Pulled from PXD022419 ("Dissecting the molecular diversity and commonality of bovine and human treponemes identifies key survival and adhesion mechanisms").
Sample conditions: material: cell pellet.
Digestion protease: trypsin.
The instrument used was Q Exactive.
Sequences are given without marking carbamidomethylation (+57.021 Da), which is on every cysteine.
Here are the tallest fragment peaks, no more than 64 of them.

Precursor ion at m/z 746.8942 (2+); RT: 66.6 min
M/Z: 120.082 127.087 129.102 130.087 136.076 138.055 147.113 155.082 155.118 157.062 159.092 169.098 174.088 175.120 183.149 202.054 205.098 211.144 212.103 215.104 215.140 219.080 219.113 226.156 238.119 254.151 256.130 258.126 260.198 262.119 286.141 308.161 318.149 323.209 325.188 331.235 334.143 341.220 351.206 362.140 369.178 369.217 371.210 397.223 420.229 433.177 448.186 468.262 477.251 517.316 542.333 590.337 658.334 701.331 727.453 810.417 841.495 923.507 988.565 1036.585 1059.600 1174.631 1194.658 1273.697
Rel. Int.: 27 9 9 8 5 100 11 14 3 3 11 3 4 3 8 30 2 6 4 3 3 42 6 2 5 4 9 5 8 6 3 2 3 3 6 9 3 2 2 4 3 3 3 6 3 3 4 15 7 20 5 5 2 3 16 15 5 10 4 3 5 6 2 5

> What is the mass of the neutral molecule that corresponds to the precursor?
Using (m/z − 1.00728) × 2, the mass is 1491.774 Da.

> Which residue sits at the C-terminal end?
Lysine (K).

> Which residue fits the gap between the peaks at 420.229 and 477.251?
Here the gap is 57.022, a match for glycine (G) with its residue mass of 57.021.

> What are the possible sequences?
NSPGTLLGYLGCLK
Posterior probability: 0.98
Other candidates: none

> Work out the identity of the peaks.
y1 at 147.113 | y2 at 260.198 | y3 at 420.229 | y4 at 477.251 | y5 at 590.337 | y7 at 810.417 | y8 at 923.507 | y9 at 1036.585 | y11 at 1194.658 | y1-H2O at 129.102 | y1-NH3 at 130.087 | y12-H2O at 1273.697 | a2 at 174.088 | Y immonium at 136.076
Likely interfering peptide: AM[+15.9949]VDAFNPIWALK (2+), giving b2 at 219.080 | b3 at 318.149 | y3 at 331.235 | b4 at 433.177 | y4 at 517.316 | y6 at 727.453 | y7 at 841.495 | y8 at 988.565 | y9 at 1059.600 | y10 at 1174.631